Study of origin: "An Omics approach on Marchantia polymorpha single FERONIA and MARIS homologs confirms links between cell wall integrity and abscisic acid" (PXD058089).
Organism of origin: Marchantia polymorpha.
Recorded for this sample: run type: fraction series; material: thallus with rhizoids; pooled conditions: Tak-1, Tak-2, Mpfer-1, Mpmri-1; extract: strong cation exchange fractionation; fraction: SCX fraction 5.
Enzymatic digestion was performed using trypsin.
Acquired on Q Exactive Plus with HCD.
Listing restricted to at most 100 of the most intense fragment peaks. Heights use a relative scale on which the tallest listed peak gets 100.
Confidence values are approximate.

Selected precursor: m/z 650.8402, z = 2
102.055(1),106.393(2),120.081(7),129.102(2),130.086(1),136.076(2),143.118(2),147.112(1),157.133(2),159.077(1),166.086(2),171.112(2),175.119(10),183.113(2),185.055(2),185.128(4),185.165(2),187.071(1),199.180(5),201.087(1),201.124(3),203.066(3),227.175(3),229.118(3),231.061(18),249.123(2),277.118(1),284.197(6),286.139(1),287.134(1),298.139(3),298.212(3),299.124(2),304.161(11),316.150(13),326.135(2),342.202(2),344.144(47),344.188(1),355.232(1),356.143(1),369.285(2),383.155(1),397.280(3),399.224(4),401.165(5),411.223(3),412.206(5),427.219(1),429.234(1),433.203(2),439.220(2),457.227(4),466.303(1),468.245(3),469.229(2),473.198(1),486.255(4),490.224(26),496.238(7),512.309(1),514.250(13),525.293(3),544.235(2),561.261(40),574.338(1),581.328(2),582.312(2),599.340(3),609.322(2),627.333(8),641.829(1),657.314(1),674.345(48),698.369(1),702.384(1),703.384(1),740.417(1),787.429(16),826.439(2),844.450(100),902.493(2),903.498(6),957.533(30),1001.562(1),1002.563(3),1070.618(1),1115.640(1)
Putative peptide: DDLLGLIAGEER
Confidence: confident
Calculated mass: 1299.6670 Da; Intensity explained: 85%; Cleavages seen: 10 of 11; Precursor neutral mass: 1299.666 Da; Residues the ladder does not order: none
Fragment ions: 102.055 immonium E | 143.118 int(LG-CO) | 157.133 int(IA-CO) | 159.077 int(GE-CO) | 171.112 int(LG) | 175.119 y1 | 185.128 int(IA) | 187.071 int(GE) | 199.180 int(LL-CO) | 201.124 int(DL-CO) | 203.066 a2 | 227.175 int(LL) | 229.118 int(DL) | 231.061 b2 | 284.197 int(LLG) | 287.134 y2-NH3 | 298.212 int(LIA) | 304.161 y2 | 316.150 a3 | 326.135 b3-H2O | 342.202 int(DLL) | 344.144 b3 | 355.232 int(GLIA) | 397.280 int(LLGL) | 399.224 int(DLLG) | 429.234 a4 | 433.203 y3 | 439.220 b4-H2O | 457.227 b4 | 473.198 y4-NH3 | 486.255 a5 | 490.224 y4 | 496.238 b5-H2O | 514.250 b5 | 544.235 y5-NH3 | 561.261 y5 | 599.340 a6 | 609.322 b6-H2O | 627.333 b6 | 641.829 p-H2O^2+ | 657.314 y6-NH3 | 674.345 y6 | 740.417 b7 | 787.429 y7 | 826.439 y8-H2O | 844.450 y8 | 957.533 y9 | 1070.618 y10